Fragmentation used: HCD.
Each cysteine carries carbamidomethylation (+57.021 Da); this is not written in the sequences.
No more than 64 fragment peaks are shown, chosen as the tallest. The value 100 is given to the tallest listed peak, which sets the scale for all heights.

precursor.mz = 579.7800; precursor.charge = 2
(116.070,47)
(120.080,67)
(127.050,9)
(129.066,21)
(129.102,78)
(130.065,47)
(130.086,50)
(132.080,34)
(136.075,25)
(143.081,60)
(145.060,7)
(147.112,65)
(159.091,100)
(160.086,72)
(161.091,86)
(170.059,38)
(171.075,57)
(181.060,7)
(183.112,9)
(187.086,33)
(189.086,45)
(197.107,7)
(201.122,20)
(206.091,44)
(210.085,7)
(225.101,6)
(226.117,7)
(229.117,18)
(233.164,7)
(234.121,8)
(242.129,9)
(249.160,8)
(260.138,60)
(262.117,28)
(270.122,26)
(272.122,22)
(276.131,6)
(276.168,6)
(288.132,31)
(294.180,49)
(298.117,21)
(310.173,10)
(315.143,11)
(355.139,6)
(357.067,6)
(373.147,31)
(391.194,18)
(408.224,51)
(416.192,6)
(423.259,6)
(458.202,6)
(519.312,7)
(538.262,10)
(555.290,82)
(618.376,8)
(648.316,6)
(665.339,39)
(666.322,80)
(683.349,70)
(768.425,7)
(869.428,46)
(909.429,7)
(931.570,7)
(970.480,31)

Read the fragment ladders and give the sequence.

The uncharged mass of the precursor at m/z 579.7800 (2+) is 1157.545 Da.

y ladder, read from the C-terminal end, beginning with water plus a proton (19.018):
y1 147.112: +128.094 = K
y2 294.180: +147.068 = F
y3 408.224: +114.044 = N
y4 555.290: +147.066 = F
y5 683.349: +128.059 = Q
y6 869.428: +186.079 = W
y7 970.480: +101.052 = T
Step from the final y ion to the whole peptide (MH+): 188.07 = a gap that may be G + M, or S + T (this step gives no order)

These singly charged ions give only part of the sequence: <gap 188.07>TWQFNFK.

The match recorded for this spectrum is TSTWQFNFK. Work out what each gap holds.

TS accounts for the 188.07 gap (calc. 188.080).
Its calculated mass is 1157.551 Da, and the precursor gives 1157.545.

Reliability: 0.99
Peak annotations: 147.112 [y1 +K] | 294.180 [y2 +F] | 408.224 [y3 +N] | 555.290 [y4 +F] | 683.349 [y5 +Q] | 869.428 [y6 +W] | 970.480 [y7 +T] | 189.086 [b2 +TS] | 129.102 [y1-H2O] | 130.086 [y1-NH3] | 276.168 [y2-H2O] | 391.194 [y3-NH3] | 538.262 [y4-NH3] | 666.322 [y5-NH3] | 171.075 [b2-H2O] | 272.122 [b3-H2O] | 458.202 [b4-H2O] | 161.091 [a2] | 234.121 [int. FN-CO] | 260.138 [int. TW-CO] | 262.117 [int. FN] | 270.122 [int. TW-H2O] | 276.131 [int. QF] | 288.132 [int. TW] | 315.143 [int. WQ] | 416.192 [int. TWQ] | 120.080 [immonium F] | 159.091 [immonium W]